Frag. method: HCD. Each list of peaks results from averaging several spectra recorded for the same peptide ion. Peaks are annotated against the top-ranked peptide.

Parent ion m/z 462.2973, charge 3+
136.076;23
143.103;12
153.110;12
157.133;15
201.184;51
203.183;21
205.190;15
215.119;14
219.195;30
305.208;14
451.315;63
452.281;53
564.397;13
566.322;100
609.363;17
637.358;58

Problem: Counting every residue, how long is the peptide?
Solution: It contains 7 residues.

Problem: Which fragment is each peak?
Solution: 305.208 is intact tag, 451.315 is y1+, 452.281 is b1+, 564.397 is y2+, 566.322 is b2+, 609.363 is a3+, 637.358 is b3+

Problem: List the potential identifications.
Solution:
#1 [iTRAQ8plex]-FNALAIK[iTRAQ8plex] - 99%